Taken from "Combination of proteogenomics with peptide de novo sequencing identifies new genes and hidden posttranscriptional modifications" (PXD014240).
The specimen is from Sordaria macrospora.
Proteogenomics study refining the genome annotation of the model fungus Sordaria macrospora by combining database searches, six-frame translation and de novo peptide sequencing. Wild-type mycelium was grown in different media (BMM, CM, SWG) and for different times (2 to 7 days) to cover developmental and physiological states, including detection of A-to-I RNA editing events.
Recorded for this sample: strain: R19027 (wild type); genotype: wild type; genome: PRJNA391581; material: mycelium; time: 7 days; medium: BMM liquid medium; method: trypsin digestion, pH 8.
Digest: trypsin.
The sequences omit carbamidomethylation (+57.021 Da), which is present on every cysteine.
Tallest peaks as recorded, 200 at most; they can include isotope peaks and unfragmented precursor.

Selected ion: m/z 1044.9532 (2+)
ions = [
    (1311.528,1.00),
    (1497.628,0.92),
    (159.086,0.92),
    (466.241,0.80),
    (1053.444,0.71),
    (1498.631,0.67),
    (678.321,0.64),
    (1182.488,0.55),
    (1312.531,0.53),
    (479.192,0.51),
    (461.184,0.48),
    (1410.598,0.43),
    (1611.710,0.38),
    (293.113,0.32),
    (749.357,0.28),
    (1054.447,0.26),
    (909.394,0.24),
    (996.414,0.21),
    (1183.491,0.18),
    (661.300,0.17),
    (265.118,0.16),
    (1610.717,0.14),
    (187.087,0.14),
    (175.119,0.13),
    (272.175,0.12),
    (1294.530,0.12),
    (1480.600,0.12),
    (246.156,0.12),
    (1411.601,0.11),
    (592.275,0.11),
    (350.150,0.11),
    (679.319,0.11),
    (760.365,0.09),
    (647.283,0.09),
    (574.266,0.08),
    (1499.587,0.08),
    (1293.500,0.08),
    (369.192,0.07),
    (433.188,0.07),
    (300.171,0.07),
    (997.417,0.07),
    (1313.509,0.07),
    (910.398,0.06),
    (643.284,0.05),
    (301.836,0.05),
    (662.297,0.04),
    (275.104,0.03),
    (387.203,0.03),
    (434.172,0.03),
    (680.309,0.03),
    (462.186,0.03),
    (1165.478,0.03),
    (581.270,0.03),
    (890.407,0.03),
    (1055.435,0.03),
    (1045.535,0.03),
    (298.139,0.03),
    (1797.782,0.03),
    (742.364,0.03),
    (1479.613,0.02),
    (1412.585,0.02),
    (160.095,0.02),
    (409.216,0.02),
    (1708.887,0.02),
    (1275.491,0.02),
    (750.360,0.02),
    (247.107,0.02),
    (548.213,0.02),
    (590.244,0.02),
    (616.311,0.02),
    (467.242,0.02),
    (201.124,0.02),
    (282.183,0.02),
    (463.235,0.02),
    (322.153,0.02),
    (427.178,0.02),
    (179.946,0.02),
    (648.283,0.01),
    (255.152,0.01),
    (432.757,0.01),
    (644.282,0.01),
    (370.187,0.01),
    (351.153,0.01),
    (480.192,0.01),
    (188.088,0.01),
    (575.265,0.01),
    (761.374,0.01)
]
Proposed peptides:
  EYWLSVEEGSCAPDGYAR	confident, 99%
Calculated monoisotopic mass: 2087.8895 Da | Explained intensity: 81% | Cleavages seen: 16 of 17 | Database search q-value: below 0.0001 | Organism: Sordaria macrospora | Measured neutral mass: 2087.892 Da
Labelled peaks: 175.119 (y1); 201.124 (internal LS); 246.156 (y2); 265.118 (a2); 272.175 (internal WL-CO); 275.104 (b2-H2O); 293.113 (b2); 300.171 (internal WL); 322.153 (internal YW-CO); 350.150 (internal YW); 351.153 (internal YW iso1); 369.192 (internal WLS-H2O); 387.203 (internal WLS); 409.216 (y3); 461.184 (b3-H2O); 462.186 (b3-H2O iso1); 463.235 (internal YWL); 466.241 (y4); 467.242 (y4 iso1); 479.192 (b3); 480.192 (b3 iso1); 574.266 (b4-H2O); 575.265 (b4-H2O iso1); 581.270 (y5); 592.275 (b4); 661.300 (b5-H2O); 662.297 (b5-H2O iso1); 678.321 (y6); 679.319 (y6 iso1); 749.357 (y7); 750.360 (y7 iso1); 760.365 (b6-H2O); 761.374 (b6-H2O iso1); 909.394 (y8); 910.398 (y8 iso1); 996.414 (y9); 997.417 (y9 iso1); 1053.444 (y10); 1054.447 (y10 iso1); 1182.488 (y11); 1183.491 (y11 iso1); 1311.528 (y12); 1312.531 (y12 iso1); 1410.598 (y13); 1411.601 (y13 iso1); 1479.613 (y14-H2O); 1480.600 (y14-NH3); 1497.628 (y14); 1498.631 (y14 iso1); 1610.717 (y15)